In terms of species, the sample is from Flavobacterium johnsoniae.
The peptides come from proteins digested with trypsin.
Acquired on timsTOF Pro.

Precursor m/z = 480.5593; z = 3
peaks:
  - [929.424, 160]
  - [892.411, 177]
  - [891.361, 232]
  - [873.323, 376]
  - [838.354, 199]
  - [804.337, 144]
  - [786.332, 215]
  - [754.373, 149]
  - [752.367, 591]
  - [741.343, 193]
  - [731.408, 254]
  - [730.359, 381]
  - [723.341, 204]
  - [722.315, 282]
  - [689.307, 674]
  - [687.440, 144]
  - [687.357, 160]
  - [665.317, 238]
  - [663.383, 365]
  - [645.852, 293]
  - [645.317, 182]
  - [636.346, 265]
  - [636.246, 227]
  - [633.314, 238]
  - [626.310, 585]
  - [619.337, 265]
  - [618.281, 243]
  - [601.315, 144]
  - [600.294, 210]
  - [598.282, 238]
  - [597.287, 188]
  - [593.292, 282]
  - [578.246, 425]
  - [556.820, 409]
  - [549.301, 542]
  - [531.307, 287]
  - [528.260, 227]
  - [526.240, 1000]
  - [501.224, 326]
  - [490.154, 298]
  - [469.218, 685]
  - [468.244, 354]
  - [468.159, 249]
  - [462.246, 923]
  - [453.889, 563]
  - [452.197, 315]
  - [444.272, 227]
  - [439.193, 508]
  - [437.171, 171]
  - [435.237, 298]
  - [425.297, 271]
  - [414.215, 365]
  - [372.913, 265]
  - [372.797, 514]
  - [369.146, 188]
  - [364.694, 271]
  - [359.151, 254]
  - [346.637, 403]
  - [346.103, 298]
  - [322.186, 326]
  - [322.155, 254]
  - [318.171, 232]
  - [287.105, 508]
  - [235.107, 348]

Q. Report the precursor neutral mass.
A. It is 1438.656 Da, since (m/z − 1.00728) × 3 gives that value.

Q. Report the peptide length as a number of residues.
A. Residue count: 12.

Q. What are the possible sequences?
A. AKFTTSDYGM(ox)FR (prob. 99%)

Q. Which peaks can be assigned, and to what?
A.
y4 526.240
y4-CH4SO 462.246
y3 469.218
y5 689.307
b5 549.301
y2 322.186
y3-NH3 452.197
b6 636.346
y7 891.361
y6-H2O 786.332
y6 804.337

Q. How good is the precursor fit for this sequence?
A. The theoretical value, m/z 480.5590, yields a relative error of +0.7 ppm.